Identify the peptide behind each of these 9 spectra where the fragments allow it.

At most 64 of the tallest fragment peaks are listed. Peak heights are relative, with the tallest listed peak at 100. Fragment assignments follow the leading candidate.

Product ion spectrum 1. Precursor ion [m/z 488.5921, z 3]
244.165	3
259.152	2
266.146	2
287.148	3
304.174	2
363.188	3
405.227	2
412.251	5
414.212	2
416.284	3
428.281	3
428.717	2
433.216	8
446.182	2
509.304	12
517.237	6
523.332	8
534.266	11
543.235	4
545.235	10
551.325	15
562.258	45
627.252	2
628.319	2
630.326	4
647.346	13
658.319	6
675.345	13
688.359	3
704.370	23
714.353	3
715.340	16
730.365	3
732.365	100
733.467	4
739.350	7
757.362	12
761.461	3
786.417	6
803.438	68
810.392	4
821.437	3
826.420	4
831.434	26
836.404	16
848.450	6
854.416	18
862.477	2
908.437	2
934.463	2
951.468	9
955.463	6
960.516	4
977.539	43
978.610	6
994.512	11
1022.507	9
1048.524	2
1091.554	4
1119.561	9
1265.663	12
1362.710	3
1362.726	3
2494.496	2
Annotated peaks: 244.165 y2 | 412.251 y4 | 509.304 y5 | 1265.663 y11 | 1362.726 y12 | 854.416 b7 | 955.463 b8 | 627.252 b5-NH3 | 836.404 b7-H2O | 826.420 a7
First choice: TPC[Carbamidomethyl]ERPITPPAPK (confidence 90%)
Modifications: carbamidomethylation on C3
Precursor mass error: -3.9 ppm

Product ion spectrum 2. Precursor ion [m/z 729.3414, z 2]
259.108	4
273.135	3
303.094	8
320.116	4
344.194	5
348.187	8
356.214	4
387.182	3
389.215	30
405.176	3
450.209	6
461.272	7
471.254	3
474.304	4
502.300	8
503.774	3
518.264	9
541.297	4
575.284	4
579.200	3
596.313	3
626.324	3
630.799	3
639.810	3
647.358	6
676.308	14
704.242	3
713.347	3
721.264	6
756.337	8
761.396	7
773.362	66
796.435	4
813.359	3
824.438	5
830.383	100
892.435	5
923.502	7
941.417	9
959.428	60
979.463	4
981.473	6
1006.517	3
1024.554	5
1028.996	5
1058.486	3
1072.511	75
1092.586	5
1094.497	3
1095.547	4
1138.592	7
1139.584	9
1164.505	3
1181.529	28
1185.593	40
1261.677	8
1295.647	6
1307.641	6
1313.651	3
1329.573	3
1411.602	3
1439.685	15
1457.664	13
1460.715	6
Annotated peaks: 348.187 y3 | 461.272 y4 | 647.358 y5 | 761.396 y6 | 892.435 y7 | 979.463 y8 | 1094.497 y9 | 1181.529 y10 | 1164.505 y10-NH3
First choice: YISDSMNWLNSK (confidence 90%)
Modifications: none
Precursor mass error: +1.8 ppm

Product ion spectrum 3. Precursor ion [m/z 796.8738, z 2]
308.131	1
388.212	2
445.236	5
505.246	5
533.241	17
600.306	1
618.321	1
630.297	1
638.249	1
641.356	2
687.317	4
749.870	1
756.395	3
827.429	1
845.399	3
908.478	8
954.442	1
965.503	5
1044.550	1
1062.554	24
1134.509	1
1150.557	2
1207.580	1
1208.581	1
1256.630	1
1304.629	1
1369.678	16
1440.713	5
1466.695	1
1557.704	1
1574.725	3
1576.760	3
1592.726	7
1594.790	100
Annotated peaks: 756.395 y8 | 827.429 y9 | 638.249 b6
First choice: EHGNEAQAGPDAALGR (confidence 60%)

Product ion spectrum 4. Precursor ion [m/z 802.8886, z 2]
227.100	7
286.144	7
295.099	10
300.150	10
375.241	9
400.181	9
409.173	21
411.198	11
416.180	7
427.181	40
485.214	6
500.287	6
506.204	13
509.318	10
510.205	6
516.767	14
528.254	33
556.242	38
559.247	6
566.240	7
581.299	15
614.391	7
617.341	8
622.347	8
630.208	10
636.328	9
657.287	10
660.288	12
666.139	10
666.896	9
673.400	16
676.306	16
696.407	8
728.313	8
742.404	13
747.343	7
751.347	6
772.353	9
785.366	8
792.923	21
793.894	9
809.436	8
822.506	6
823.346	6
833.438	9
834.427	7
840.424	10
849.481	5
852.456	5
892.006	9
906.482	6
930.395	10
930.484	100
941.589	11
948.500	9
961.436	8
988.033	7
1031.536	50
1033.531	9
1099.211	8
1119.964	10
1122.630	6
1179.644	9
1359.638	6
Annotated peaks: 673.400 y5 | 833.438 y6 | 930.484 y7 | 1031.536 y8 | 427.181 b4 | 772.353 b7 | 581.299 y9-NH3^2+ | 409.173 b4-H2O | 556.242 b5-H2O | 657.287 b6-H2O | 793.894 parent-H2O^2+ | 506.204 internal FTPC[Carbamidomethyl]
First choice: [Gln->pyro-Glu]-QLDSFTPC[Carbamidomethyl]WLNLK (confidence 90%)
Modifications: cyclisation to pyroglutamate on the N-terminus and carbamidomethylation on C8
Precursor mass error: -4.9 ppm

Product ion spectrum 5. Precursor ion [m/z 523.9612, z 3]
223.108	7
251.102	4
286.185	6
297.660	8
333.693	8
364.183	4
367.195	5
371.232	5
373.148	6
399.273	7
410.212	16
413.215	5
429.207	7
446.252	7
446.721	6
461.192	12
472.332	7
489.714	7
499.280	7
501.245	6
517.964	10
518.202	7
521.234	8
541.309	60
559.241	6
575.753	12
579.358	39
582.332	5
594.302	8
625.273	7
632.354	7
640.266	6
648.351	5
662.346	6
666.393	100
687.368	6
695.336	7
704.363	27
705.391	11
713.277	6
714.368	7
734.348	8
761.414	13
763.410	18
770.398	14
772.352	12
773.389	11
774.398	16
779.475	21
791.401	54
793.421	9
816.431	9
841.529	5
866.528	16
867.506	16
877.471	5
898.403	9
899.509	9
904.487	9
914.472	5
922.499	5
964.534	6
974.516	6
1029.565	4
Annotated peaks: 579.358 y4 | 666.393 y5 | 779.475 y6 | 1029.565 y8 | 541.309 b5 | 704.363 b6 | 791.401 b7 | 904.487 b8 | 286.185 y2-NH3 | 399.273 y3-NH3 | 410.212 b4-H2O | 773.389 b7-H2O | 763.410 a7 | 517.964 parent-H2O^3+ | 223.108 internal YS-CO | 251.102 internal YS | 364.183 internal SLY
First choice: SRPSLYSLSYIKR (confidence 90%)
Modifications: none
Precursor mass error: -3.6 ppm

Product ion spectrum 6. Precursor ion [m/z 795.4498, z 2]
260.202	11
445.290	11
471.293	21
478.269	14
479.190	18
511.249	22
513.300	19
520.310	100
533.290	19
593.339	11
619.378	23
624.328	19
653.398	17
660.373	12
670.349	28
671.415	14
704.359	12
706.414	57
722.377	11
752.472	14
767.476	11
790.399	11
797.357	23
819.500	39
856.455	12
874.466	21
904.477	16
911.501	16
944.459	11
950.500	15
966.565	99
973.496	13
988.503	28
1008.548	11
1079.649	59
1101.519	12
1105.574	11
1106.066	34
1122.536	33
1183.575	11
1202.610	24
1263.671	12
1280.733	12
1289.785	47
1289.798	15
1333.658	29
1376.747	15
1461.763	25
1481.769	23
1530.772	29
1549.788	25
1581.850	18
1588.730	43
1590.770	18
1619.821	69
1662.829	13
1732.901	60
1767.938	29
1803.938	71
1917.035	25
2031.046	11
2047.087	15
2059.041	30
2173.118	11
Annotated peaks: 520.310 y4 | 619.378 y5 | 706.414 y6 | 819.500 y7 | 966.565 y8 | 1079.649 y9 | 1289.785 y11 | 511.249 b5 | 624.328 b6 | 471.293 internal PLLF | 671.415 internal PLLFLS
First choice: DGQPLLFLSVPYIK (confidence 99%)
Modifications: none
Precursor mass error: -0.9 ppm

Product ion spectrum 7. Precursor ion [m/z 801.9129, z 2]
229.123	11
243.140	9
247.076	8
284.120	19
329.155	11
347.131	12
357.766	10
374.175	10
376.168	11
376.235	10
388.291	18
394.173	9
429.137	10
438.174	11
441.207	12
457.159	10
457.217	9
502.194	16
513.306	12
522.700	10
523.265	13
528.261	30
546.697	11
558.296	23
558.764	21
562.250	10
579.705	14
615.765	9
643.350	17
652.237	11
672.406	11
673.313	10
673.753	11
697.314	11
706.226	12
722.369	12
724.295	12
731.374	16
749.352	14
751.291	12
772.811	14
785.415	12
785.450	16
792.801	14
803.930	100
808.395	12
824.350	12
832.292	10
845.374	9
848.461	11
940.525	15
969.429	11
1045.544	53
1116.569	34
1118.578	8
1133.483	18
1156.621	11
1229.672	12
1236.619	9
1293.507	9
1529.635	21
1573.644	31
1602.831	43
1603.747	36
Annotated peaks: 388.291 y3 | 785.450 y7 | 523.265 y9^2+ | 1116.569 y10 | 374.175 b3 | 558.296 b5 | 1602.831 parent
First choice: LEMIAMENPADLKK (confidence 90%)
Modifications: none
Precursor mass error: -2.8 ppm

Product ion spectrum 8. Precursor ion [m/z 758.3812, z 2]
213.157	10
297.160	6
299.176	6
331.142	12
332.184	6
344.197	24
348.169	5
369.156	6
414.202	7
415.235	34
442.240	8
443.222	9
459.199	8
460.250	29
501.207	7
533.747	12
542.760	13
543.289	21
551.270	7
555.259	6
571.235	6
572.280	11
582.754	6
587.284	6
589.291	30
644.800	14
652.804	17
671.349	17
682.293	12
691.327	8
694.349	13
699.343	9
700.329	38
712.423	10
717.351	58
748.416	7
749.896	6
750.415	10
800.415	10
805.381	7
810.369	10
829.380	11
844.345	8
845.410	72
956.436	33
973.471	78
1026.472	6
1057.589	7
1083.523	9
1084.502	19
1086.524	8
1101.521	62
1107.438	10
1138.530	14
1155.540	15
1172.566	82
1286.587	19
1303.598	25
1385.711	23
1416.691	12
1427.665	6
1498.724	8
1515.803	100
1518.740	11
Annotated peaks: 460.250 y4 | 589.291 y5 | 717.351 y6 | 845.410 y7 | 973.471 y8 | 1101.521 y9 | 551.270 y9^2+ | 1172.566 y10 | 1303.598 y11 | 1416.691 y12 | 213.157 b2 | 344.197 b3 | 415.235 b4 | 543.289 b5 | 671.349 b6 | 442.240 y4-H2O | 443.222 y4-NH3 | 699.343 y6-H2O | 700.329 y6-NH3 | 414.202 y7-H2O^2+ | 956.436 y8-NH3 | 1083.523 y9-H2O | 1084.502 y9-NH3 | 542.760 y9-NH3^2+ | 1155.540 y10-NH3 | 1286.587 y11-NH3 | 331.142 internal MAQ | 459.199 internal MAQQ
First choice: VLMAQQQQEQNAK (confidence 99%)
Modifications: none
Precursor mass error: -2.2 ppm

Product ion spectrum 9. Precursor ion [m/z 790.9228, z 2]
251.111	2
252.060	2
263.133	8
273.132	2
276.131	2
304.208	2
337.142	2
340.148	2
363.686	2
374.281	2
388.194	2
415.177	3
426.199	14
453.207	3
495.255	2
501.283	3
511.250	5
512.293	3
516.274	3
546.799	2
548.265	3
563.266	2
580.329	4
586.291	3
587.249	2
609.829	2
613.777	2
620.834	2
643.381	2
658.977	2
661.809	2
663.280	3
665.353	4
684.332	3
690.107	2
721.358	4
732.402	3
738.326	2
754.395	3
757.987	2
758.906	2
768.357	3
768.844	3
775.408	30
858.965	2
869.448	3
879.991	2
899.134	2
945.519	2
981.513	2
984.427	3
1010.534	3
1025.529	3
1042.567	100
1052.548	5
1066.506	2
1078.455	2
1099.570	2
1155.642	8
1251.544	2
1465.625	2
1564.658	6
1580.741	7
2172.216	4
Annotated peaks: 775.408 y6 | 945.519 y8 | 1042.567 y9 | 1155.642 y10 | 426.199 b3 | 1025.529 y9-NH3 | 732.402 y12-H2O^2+
First choice: VYYLPGIPEVFQR (confidence 90%)
Modifications: none
Precursor mass error: -5.6 ppm

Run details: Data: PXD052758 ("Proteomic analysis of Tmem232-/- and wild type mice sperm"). The sample was obtained from Mus musculus. The peptides come from proteins digested with trypsin. These spectra were measured on timsTOF Pro. The peak lists were processed by MaxQuant, which moves fragments of known charge to their 1+ m/z.